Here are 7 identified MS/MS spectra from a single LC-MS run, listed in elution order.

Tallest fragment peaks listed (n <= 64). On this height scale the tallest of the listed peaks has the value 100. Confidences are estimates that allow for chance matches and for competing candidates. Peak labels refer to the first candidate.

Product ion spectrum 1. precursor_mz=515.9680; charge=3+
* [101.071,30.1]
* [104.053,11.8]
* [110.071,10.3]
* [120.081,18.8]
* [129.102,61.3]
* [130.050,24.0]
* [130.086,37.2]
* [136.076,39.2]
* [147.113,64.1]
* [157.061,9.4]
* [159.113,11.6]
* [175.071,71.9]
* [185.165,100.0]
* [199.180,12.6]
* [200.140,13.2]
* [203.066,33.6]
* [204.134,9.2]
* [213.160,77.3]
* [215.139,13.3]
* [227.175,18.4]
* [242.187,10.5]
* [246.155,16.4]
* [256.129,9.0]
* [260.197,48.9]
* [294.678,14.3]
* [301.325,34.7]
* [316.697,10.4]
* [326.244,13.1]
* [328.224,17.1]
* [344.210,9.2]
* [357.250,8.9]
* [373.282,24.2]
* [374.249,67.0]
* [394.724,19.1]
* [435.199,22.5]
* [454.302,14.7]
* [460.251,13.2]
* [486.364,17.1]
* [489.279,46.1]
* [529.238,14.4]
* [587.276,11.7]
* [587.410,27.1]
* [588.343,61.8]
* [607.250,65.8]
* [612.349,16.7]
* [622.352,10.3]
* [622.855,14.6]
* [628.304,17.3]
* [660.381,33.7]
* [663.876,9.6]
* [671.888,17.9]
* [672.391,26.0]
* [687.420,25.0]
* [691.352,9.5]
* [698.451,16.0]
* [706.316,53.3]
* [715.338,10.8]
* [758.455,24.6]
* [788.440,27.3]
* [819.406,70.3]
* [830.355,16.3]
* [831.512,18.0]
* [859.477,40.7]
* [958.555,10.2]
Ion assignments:
immonium Q	101.07
y1-H2O	129.10
y1-NH3	130.09
immonium Y	136.08
y1	147.11
a2	200.14
y5(2+)	294.68
y6(2+)	344.21
y3	374.25
b6(2+)	394.72
y4	489.28
y5	588.34
b11(2+)	622.35
b11(2+) iso1	622.86
b5	660.38
y6	687.42
y7	758.46
b6	788.44
b7	859.48
b8	958.56
Assignment: NLRLYQAVVDARK
Confidence in the match: 99%
Mods: none
Mass error: +2.2 ppm
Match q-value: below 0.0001

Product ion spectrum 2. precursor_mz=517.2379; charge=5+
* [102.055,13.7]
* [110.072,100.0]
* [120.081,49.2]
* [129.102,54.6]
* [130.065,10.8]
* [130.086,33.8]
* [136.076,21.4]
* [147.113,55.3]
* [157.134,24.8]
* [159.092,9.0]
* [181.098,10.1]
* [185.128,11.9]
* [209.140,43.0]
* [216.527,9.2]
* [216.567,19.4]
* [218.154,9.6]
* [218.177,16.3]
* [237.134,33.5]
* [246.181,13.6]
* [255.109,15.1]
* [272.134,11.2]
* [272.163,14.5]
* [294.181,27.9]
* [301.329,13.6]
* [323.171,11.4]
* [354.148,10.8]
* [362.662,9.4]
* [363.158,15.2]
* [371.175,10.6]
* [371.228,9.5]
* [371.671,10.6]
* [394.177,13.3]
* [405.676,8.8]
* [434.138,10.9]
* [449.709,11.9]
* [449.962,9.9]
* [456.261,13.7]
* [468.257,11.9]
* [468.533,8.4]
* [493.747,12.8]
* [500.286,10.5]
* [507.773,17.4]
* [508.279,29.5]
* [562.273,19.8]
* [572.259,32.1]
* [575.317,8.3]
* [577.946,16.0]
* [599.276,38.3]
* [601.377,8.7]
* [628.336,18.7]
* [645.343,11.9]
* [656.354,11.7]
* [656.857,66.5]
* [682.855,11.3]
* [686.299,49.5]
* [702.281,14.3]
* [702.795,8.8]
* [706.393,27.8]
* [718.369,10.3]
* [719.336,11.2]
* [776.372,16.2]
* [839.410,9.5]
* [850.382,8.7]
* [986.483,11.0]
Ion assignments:
immonium E	102.06
immonium H	110.07
immonium F	120.08
y1-H2O	129.10
y1-NH3	130.09
y1	147.11
internal AL-CO	157.13
immonium W	159.09
internal AL	185.13
b2-NH3	255.11
b2	272.13
y2	294.18
y5(2+)	323.17
b6(2+)	394.18
y8(2+)	493.75
y4	508.28
y9(2+)	562.27
b4	572.26
y15(3+)	599.28
y5	645.34
b5	686.30
y13(2+)	776.37
y7	839.41
y8	986.48
Assignment: DRWNNTPM[+15.9949]DEALHFGHHDVFK
Confidence in the match: 99%
Mods: oxidation on M8
Mass error: -1.0 ppm
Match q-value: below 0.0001

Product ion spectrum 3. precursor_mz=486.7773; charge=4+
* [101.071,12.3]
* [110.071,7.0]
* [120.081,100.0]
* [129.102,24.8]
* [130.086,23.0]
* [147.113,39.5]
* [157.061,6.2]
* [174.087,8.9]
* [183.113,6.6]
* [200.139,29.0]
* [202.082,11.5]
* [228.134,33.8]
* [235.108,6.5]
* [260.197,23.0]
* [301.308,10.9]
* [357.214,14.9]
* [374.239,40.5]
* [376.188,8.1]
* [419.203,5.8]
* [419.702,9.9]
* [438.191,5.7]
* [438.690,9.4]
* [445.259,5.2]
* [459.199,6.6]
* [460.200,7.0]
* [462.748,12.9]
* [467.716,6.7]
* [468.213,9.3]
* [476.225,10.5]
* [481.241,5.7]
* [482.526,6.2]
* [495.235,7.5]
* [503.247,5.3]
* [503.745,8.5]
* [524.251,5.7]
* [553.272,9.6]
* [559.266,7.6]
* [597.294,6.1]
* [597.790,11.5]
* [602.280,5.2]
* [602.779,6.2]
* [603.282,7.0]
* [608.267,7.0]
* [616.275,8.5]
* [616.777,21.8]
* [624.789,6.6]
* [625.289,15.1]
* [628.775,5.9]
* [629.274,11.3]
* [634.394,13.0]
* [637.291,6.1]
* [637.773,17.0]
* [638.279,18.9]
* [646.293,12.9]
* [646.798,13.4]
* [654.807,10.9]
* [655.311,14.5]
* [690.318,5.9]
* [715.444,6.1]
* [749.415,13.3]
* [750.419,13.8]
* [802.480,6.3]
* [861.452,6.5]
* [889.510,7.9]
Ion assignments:
a1	101.07
y1-H2O	129.10
y1-NH3	130.09
y1	147.11
y3-NH3(2+)	200.14
y2	260.20
y8(2+)	445.26
b9-H2O(2+)	462.75
b5-NH3	553.27
y6	715.44
y7	802.48
y8	889.51
Assignment: QPRTSLSTALSSGLERLK
Confidence in the match: 90%
Mods: none
Mass error: +0.1 ppm
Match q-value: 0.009

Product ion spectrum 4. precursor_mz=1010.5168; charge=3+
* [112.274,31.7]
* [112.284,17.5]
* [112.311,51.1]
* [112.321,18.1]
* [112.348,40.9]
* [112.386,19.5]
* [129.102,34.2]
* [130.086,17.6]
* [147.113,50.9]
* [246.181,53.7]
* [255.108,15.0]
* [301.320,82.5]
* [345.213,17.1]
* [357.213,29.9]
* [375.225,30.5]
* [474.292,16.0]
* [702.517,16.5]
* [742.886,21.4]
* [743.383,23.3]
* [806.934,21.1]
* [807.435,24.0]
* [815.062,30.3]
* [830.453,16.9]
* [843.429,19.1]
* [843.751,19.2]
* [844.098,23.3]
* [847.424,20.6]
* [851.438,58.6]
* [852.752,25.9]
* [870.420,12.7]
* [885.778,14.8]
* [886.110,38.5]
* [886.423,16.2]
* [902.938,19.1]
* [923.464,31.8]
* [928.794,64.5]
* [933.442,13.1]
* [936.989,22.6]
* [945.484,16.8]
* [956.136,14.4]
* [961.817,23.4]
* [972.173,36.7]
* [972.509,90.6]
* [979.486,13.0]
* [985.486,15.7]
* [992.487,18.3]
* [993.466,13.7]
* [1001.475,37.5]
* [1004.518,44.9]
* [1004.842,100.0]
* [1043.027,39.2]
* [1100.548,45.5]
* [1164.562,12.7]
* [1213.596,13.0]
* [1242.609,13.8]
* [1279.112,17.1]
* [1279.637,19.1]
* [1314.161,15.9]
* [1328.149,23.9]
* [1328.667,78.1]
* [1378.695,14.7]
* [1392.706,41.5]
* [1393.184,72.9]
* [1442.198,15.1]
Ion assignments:
y1-H2O	129.10
y1-NH3	130.09
y1	147.11
y2	246.18
b2-NH3	255.11
y3-H2O	357.21
y3	375.23
y4	474.29
b13(2+)	742.89
b13(2+) iso1	743.38
b14(2+)	806.93
b14(2+) iso1	807.44
y7	830.45
y14(2+)	851.44
b8-NH3	870.42
b16(2+)	936.99
y8	945.48
y25(3+)	972.17
y25(3+) iso1	972.51
b9	1001.48
precursor-H2O(3+)	1004.52
precursor-NH3(3+)	1004.84
b18(2+)	1043.03
b10	1100.55
b21-NH3(2+)	1213.60
b23(2+)	1328.15
b12	1328.67
b24(2+)	1392.71
b25(2+)	1442.20
Assignment: DRVALSNMNVIDRKPYPDDENLVEVK
Confidence in the match: 90%
Mods: none
Mass error: -0.1 ppm
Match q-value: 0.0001

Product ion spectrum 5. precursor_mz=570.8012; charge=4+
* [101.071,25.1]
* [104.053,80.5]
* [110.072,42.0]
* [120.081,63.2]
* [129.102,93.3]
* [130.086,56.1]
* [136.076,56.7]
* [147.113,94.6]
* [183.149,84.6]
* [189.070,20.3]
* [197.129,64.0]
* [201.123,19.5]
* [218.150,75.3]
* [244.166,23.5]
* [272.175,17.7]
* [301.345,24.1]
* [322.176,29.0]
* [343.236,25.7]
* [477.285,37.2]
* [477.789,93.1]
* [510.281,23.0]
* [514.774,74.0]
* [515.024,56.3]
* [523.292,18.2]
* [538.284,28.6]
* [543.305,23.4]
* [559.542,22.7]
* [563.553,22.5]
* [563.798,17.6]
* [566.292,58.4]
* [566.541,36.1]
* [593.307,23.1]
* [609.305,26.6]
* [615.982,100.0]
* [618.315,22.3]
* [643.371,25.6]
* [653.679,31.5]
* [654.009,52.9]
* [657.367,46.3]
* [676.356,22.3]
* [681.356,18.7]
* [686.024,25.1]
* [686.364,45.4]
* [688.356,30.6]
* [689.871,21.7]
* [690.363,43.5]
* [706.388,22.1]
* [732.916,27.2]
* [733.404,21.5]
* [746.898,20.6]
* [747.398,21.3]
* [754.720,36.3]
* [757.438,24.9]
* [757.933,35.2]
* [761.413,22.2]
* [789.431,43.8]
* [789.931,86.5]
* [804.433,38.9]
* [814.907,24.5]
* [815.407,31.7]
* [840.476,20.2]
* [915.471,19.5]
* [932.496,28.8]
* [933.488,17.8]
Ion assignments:
immonium Q	101.07
immonium H	110.07
immonium F	120.08
y1-H2O	129.10
y1-NH3	130.09
y1	147.11
a2	197.13
y2-NH3	201.12
y2	218.15
b3	322.18
y9-NH3(2+)	514.77
y9(2+)	523.29
precursor-NH3(4+)	566.54
b11-H2O(2+)	609.31
y16(3+)	615.98
b11(2+)	618.32
y17(3+)	653.68
y17(3+) iso1	654.01
y6	657.37
internal PIHRDG	676.36
y18(3+)	686.02
y18(3+) iso1	686.36
b18(3+)	688.36
y7	804.43
y8-NH3	915.47
y8	932.50
Assignment: [-17.0265]-QLPIHRDGFSTLQFPRGEAK
Confidence in the match: 90%
Mods: cyclisation to pyroglutamate on the N-terminus
Mass error: -2.4 ppm
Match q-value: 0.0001

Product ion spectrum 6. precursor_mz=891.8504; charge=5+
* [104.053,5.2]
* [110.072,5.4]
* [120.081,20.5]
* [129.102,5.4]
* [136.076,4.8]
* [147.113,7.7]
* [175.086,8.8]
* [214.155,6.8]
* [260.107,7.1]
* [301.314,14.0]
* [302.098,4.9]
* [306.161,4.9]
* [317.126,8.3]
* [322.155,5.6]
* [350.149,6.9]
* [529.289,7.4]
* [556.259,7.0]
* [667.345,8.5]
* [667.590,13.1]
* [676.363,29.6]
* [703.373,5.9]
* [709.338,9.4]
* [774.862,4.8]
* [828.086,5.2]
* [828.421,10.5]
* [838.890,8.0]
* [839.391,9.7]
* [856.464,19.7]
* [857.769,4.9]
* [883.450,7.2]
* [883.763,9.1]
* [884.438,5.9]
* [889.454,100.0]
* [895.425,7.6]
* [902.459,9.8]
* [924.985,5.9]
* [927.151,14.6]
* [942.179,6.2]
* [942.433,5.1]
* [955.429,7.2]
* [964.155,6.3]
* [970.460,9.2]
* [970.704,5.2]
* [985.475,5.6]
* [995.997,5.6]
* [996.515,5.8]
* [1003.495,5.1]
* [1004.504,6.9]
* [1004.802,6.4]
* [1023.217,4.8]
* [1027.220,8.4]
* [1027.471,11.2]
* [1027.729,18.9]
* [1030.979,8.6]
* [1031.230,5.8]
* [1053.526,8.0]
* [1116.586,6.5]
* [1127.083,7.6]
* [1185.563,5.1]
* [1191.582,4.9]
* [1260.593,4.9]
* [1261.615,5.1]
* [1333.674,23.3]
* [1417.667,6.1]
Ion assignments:
immonium M	104.05
immonium H	110.07
b2-NH3(2+)	120.08
y1-H2O	129.10
y1	147.11
internal MQ	260.11
internal DEG	302.10
internal GMQ	317.13
b5	529.29
internal PETLD	556.26
b6	676.36
y6	703.37
b13(2+)	709.34
b14(2+)	774.86
y22(3+)	828.09
y22(3+) iso1	828.42
b15(2+)	838.89
b15(2+) iso1	839.39
y15(2+)	856.46
b8-H2O	884.44
y24(3+)	889.45
b16(2+)	895.43
b8	902.46
y16(2+)	924.99
y25(3+)	927.15
b9-H2O	985.48
b9	1003.50
y19(2+)	1053.53
b10	1116.59
y20(2+)	1127.08
y34(3+)	1260.59
y24(2+)	1333.67
b13	1417.67
Assignment: VRAAMFPETLDEGMQIPSTQFDAAHPTNVQRLAEPSQMLK
Confidence in the match: 90%
Mods: none
Mass error: +7.5 ppm
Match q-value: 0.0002

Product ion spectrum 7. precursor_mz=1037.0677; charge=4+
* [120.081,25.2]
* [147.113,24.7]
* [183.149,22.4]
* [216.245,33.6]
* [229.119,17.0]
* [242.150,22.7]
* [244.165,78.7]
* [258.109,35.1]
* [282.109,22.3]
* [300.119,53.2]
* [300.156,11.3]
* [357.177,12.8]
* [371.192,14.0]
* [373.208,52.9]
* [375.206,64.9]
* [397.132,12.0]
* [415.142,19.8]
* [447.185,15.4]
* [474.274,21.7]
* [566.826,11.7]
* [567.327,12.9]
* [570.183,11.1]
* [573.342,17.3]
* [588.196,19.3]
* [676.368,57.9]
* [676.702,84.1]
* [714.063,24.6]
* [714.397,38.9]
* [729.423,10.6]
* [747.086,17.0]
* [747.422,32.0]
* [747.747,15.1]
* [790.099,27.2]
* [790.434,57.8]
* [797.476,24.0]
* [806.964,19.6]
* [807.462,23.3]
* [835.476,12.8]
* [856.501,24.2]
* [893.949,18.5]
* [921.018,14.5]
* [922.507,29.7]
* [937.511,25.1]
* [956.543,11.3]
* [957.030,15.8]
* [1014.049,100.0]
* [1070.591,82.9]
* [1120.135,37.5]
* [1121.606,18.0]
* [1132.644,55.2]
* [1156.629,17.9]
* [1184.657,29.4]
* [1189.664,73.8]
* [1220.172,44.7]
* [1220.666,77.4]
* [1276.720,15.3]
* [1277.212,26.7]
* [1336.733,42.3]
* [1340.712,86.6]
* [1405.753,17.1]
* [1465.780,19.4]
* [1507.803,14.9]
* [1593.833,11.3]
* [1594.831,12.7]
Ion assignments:
immonium F	120.08
y1	147.11
internal ID	229.12
a3	242.15
y2	244.17
internal QE	258.11
internal VEA	300.16
b4	357.18
internal LQE	371.19
y3	375.21
y4	474.27
y10(2+)	566.83
y10(2+) iso1	567.33
y5	573.34
b20(3+)	676.37
b20(3+) iso1	676.70
b21(3+)	714.06
b21(3+) iso1	714.40
b22(3+)	747.09
b22(3+) iso1	747.42
b23(3+)	790.10
b23(3+) iso1	790.43
b16(2+)	806.96
b16(2+) iso1	807.46
y7	835.48
b17(2+)	856.50
b18(2+)	921.02
y8	922.51
b19(2+)	956.54
b20(2+)	1014.05
b21(2+)	1070.59
b22(2+)	1120.14
y10	1132.64
b23(2+)	1184.66
y11	1189.66
b24(2+)	1220.17
b24(2+) iso1	1220.67
y12	1336.73
y13	1465.78
y14	1593.83
y14 iso1	1594.83
Assignment: TPASPVVHIRGLIDGVVEADLVEALQEFGPISYVVVMPK
Confidence in the match: 99%
Mods: none
Mass error: +3.2 ppm
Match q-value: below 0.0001

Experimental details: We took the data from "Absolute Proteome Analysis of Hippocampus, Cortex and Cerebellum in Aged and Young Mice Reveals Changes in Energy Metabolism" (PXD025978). Material from Mus musculus was analysed. The proteins were cleaved with trypsin. Mass spectrometer: Q Exactive HF. Fragmentation method: HCD.